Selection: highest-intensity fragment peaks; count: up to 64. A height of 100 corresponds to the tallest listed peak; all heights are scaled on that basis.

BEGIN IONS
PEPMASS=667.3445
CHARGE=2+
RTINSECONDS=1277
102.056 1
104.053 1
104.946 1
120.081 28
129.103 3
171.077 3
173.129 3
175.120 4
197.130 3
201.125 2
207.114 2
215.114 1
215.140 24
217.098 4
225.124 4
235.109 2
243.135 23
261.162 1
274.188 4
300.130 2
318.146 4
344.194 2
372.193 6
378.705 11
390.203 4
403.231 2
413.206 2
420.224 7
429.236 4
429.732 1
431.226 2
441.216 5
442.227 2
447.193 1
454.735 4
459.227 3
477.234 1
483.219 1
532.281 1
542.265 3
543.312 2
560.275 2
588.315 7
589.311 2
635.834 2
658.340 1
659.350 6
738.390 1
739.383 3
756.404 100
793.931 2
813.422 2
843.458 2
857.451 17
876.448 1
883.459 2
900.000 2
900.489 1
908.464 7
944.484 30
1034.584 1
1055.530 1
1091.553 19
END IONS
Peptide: ELFSTPAGQEVR
Conf.: firm
Modified residues: none | Chemical formula: C58H92N16O20 | Error: +5.3 ppm | Explained intensity: 81% | Backbone bonds with an ion: 9 of 11 | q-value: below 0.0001 | Source protein: Malonyl CoA-acyl carrier protein transacylase (DEACI_0863, A0A8S0W501) | Location: 21-32 | Taxon: Acididesulfobacillus acetoxydans | Observed mass: 1332.674 Da
Matched peaks: a1 = 102.056 | immonium F = 120.081 | y1 = 175.120 | int. FS-CO = 207.114 | a2 = 215.140 | int. FS-H2O = 217.098 | b2-H2O = 225.124 | int. FS = 235.109 | b2 = 243.135 | int. LF = 261.162 | y2 = 274.188 | b3-H2O = 372.193 | y7++ = 378.705 | b3 = 390.203 | y3 = 403.231 | y8-H2O++ = 420.224 | b4-H2O = 459.227 | b4 = 477.234 | int. PAGQE = 483.219 | b5-H2O = 560.275 | y5 = 588.315 | precursor-H2O++ = 658.340 | y6 = 659.350 | y7-H2O = 738.390 | y7-NH3 = 739.383 | y7 = 756.404 | y8 = 857.451 | y9 = 944.484 | y10 = 1091.553

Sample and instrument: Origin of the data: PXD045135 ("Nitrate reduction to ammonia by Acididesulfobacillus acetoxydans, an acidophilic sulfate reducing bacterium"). The analysed material came from Acididesulfobacillus acetoxydans. Sample conditions: strain: DSM 29876; material: cells; medium: anoxic basal medium with glycerol and yeast extract; time: mid-exponential phase; treatment: sulfate as electron acceptor (20 mM sulfate). Protein cleavage by trypsin. Run on Orbitrap Exploris 480, fragmented with HCD.